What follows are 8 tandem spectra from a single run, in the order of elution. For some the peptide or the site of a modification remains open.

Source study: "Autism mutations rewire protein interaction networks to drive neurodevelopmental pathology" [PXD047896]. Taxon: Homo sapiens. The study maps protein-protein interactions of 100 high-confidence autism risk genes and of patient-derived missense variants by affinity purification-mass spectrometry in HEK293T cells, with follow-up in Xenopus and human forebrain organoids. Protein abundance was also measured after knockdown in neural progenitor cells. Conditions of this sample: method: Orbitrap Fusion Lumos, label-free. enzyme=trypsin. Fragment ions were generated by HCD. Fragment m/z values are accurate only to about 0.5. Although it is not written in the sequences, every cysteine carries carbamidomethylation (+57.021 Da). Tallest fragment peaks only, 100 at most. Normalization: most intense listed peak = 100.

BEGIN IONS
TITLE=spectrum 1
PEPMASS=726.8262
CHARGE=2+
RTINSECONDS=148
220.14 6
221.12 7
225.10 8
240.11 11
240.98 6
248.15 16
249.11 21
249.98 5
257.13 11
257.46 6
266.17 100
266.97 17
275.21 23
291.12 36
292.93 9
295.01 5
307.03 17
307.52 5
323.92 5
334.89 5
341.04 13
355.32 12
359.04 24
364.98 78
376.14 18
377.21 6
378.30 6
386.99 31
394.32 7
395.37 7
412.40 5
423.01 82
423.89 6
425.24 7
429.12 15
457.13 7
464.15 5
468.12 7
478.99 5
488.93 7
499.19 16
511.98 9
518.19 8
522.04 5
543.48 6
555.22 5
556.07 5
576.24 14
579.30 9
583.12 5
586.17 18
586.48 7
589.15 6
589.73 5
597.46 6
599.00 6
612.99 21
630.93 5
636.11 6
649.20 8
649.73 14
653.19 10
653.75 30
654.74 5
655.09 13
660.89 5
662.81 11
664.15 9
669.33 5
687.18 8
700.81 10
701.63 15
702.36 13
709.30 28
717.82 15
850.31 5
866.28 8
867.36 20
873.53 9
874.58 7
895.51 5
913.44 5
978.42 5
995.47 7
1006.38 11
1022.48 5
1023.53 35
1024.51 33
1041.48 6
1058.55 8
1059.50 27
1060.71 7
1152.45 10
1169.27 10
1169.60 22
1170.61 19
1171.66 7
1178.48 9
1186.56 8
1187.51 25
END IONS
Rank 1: HQQGQ[+0.9840]GDDSSHKK (confidence 60%); alternatively HQQ[+0.9840]GQGDDSSHKK (confidence 10%)
What each peak is (top candidate): 248.15 is b2-18, 249.11 is b2-17, 257.13 is y2-18, 266.17 is b2, 275.21 is y2, 376.14 is b3-18, 412.40 is y3, 499.19 is y4, 586.48 is y5, 653.75 is b12(2+), 717.82 is precursor-18(2+), 850.31 is b8-17, 867.36 is b8, 873.53 is y8, 1059.50 is y10, 1178.48 is b11, 1187.51 is y11

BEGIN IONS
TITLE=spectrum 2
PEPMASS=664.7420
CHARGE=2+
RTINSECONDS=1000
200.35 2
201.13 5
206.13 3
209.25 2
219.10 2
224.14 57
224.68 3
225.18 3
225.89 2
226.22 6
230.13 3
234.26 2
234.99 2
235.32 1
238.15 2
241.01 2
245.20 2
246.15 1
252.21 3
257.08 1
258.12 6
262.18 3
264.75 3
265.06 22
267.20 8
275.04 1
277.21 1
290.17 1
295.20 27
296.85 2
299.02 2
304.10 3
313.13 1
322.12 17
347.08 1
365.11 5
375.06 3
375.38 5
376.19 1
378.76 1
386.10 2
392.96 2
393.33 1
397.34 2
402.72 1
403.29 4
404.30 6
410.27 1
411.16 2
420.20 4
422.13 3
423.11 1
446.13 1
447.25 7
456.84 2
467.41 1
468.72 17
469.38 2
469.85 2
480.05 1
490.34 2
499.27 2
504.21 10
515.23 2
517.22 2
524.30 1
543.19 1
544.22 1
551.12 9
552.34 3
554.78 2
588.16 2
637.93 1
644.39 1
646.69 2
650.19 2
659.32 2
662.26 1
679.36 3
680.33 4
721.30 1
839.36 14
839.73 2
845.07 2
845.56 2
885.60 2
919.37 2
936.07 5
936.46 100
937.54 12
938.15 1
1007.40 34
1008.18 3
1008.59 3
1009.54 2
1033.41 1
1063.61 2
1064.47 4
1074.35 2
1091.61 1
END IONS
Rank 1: S[+79.9663]PGAPCQECSR (confidence 98%)
Calculated monoisotopic mass: 1327.4686 Da
Protein match: E3 ubiquitin-protein ligase RNF216 (RNF216, Q9NWF9)
Species: Homo sapiens
What each peak is: 224.14 is b3-98, 262.18 is y2, 265.06 is b2, 295.20 is b4-98, 304.10 is b3-18, 322.12 is b3, 365.11 is a4, 375.06 is b4-18, 420.20 is y6(2+), 422.13 is y3, 468.72 is y7(2+), 490.34 is b5, 504.21 is y8(2+), 551.12 is y4, 679.36 is y5, 680.33 is b7-98, 839.36 is y6, 919.37 is y7-17, 936.46 is y7, 937.54 is y7+i, 1007.40 is y8, 1064.47 is y9

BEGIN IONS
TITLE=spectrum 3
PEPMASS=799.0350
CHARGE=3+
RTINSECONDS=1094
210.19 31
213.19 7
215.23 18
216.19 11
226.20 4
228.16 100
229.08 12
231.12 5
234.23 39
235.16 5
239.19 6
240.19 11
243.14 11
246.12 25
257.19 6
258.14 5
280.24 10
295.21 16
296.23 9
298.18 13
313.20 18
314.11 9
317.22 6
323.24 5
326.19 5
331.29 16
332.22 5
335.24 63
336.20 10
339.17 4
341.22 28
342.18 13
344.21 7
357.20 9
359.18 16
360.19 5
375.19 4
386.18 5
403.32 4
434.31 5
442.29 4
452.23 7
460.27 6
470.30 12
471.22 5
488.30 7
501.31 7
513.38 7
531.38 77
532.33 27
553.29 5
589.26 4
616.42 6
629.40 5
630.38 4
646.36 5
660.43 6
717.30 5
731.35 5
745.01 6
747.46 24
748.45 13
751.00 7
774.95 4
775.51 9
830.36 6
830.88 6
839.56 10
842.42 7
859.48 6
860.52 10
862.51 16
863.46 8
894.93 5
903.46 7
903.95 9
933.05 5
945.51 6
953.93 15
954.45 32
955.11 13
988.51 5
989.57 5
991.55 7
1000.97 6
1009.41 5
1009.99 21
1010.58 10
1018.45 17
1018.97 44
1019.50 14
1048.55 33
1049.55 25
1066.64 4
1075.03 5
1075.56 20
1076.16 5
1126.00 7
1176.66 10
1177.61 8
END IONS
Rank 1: GSTIETEQ[+0.9840]KEDKGEDSEPVTSK (confidence 95%)
Calculated monoisotopic mass: 2394.0922 Da
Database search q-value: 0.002
Protein match: Protein enabled homolog (ENAH, Q8N8S7)
Species: Homo sapiens
What each peak is: 228.16 is b3-18, 234.23 is y2, 246.12 is b3, 317.22 is y3-18, 335.24 is y3, 341.22 is b4-18, 359.18 is b4, 360.19 is b4+i, 434.31 is y4, 470.30 is b5-18, 471.22 is b5-18+i, 488.30 is b5, 513.38 is y5-18, 531.38 is y5, 532.33 is y5+i, 589.26 is b6, 646.36 is y12(2+), 660.43 is y6, 747.46 is y7, 748.45 is y7+i, 774.95 is y14(2+), 839.56 is y15(2+), 862.51 is y8, 863.46 is y8+i, 903.95 is y16(2+), 933.05 is b17(2+), 954.45 is y17(2+), 991.55 is y9, 1009.99 is y18-18(2+), 1018.97 is y18(2+), 1048.55 is y10, 1049.55 is y10+i, 1075.56 is y19(2+), 1176.66 is y11, 1177.61 is y11+i

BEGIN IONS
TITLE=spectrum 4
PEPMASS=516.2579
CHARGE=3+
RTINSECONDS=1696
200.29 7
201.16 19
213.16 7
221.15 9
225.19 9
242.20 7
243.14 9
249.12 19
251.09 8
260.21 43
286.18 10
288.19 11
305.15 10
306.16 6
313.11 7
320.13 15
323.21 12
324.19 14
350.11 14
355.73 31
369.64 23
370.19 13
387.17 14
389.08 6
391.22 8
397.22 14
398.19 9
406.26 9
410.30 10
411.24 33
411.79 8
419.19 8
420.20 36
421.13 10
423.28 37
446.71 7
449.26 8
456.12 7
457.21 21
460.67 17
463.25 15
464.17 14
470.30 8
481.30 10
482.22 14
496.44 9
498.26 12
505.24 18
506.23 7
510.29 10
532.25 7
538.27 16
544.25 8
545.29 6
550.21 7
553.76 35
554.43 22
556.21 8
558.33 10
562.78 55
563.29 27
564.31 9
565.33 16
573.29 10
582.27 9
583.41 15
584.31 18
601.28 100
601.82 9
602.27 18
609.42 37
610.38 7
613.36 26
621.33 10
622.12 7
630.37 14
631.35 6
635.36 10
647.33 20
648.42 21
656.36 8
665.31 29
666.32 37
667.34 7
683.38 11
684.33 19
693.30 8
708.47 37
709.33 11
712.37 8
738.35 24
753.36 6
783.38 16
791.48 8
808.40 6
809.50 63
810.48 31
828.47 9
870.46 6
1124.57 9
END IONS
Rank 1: [+43.0058]-RAGESGHTVADYLK (confidence 65%)
What each peak is: 242.20 is y2-18, 243.14 is a2, 260.21 is y2, 305.15 is y5(2+), 369.64 is b7(2+), 406.26 is y3-17, 411.24 is b8-18(2+), 420.20 is b8(2+), 423.28 is y3, 457.21 is b4, 496.44 is b10-18(2+), 505.24 is b10(2+), 510.29 is precursor-18(3+), 538.27 is y4, 544.25 is b5, 553.76 is b11-18(2+), 562.78 is b11(2+), 573.29 is a6, 584.31 is b6-17, 601.28 is b6, 609.42 is y5, 708.47 is y6, 709.33 is y6+i, 738.35 is b7, 809.50 is y7, 810.48 is y7+i, 1124.57 is b11

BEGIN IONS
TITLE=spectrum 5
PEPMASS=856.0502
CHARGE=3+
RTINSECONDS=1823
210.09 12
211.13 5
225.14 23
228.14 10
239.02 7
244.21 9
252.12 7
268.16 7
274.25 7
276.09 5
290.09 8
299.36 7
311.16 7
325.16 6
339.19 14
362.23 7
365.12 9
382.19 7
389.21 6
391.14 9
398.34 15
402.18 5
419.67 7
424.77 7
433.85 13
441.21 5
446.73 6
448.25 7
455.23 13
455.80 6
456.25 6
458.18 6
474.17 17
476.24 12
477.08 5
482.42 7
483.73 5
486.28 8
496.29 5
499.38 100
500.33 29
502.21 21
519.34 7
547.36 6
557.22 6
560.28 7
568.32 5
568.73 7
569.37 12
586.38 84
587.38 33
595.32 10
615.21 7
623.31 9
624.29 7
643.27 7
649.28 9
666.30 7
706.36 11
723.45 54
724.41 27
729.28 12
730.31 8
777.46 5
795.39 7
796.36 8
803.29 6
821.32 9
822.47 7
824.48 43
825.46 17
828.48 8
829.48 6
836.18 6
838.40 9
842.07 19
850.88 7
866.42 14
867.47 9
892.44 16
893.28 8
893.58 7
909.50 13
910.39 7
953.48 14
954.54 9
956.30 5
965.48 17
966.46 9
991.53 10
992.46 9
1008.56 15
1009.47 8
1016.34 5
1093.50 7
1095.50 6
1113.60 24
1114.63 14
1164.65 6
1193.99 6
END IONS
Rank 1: unknown

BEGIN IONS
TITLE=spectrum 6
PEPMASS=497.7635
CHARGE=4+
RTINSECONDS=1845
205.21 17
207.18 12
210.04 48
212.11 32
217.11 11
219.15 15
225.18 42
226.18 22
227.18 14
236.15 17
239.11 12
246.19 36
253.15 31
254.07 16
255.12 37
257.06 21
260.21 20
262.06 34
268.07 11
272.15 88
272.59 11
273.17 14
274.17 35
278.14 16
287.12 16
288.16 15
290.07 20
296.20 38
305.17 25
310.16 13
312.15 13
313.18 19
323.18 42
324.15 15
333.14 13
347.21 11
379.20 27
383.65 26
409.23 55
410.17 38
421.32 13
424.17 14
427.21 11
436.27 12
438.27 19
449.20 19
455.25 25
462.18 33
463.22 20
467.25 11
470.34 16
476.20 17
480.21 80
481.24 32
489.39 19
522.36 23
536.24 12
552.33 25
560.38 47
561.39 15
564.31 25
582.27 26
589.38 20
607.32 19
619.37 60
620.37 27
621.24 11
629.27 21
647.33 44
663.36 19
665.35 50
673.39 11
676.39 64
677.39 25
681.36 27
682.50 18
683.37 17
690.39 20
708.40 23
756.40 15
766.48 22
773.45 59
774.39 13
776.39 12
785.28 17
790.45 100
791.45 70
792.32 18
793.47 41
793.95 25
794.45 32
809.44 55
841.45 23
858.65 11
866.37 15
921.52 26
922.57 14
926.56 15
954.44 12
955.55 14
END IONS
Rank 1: ICEGIRPQIMNGPLHPR (confidence 99%)
Calculated monoisotopic mass: 1987.0244 Da
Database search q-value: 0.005
Protein match: C-terminal-binding protein 2 (CTBP2, P56545)
Species: Homo sapiens
What each peak is: 246.19 is a2, 272.15 is y2, 274.17 is b2, 409.23 is y3, 522.36 is y4, 619.37 is y5, 620.37 is y5+i, 676.39 is y6, 677.39 is y6+i, 708.40 is y12(2+), 790.45 is y7, 793.47 is y14(2+), 809.44 is b7-17, 921.52 is y8, 922.57 is y8+i, 954.44 is b8

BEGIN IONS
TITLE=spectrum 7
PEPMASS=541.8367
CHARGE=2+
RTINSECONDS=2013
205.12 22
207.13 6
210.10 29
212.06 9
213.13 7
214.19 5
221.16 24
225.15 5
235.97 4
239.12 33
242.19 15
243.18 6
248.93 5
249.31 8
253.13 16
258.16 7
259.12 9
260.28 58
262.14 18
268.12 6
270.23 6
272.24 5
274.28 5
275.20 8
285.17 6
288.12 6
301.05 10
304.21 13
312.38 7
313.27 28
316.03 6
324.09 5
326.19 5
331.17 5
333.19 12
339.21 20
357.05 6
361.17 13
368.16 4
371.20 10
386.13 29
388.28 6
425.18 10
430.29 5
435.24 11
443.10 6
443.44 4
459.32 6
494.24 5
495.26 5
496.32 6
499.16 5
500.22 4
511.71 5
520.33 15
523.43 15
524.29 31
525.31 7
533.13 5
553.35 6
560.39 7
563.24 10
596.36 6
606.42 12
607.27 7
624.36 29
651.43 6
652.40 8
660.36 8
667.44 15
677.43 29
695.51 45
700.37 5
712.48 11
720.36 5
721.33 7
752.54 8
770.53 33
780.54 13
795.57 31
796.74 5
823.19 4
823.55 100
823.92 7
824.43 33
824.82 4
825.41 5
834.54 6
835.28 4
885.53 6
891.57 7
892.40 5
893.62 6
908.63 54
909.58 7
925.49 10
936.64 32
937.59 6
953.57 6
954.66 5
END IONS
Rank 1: [+43.0058]-LRPITAQLK (confidence 80%)
What each peak is: 242.19 is y2-18, 260.28 is y2, 285.17 is a2, 313.27 is b2, 388.28 is y3, 459.32 is y4, 523.43 is b4, 560.39 is y5, 606.42 is b5-18, 624.36 is b5, 667.44 is a6, 677.43 is b6-18, 695.51 is b6, 752.54 is y7-18, 770.53 is y7, 823.55 is b7, 936.64 is b8, 937.59 is b8+i

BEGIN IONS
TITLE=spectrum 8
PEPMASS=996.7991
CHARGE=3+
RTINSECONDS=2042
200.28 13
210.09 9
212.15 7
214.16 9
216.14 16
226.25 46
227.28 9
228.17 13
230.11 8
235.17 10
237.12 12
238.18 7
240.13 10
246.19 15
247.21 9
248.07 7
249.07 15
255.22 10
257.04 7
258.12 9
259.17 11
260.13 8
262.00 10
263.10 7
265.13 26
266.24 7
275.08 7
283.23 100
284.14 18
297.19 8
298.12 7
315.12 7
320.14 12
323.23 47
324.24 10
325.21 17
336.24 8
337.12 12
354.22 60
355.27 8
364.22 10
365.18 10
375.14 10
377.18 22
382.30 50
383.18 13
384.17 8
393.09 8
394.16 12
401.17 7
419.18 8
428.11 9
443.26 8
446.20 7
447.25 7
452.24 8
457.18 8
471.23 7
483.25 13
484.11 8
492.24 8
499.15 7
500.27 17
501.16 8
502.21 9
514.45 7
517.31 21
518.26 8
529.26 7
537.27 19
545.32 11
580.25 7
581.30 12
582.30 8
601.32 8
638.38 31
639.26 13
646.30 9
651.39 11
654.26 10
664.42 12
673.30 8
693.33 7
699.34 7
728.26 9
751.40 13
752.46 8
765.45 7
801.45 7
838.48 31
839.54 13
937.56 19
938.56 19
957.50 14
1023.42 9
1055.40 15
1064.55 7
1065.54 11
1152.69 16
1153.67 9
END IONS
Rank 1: GPQVYTM[+31.9898]APPKEEM[+15.9949]TQSQVSITCMVK (confidence 80%)
What each peak is: 246.19 is y2, 255.22 is a3, 283.23 is b3, 364.22 is b4-18, 377.18 is y3, 382.30 is b4, 383.18 is b4+i, 517.31 is a5, 537.27 is y4, 545.32 is b5, 638.38 is y5, 639.26 is y5+i, 646.30 is b6, 751.40 is y6, 752.46 is y6+i, 838.48 is y7, 839.54 is y7+i, 937.56 is y8, 1055.40 is y18(2+), 1065.54 is y9, 1152.69 is y10, 1153.67 is y10+i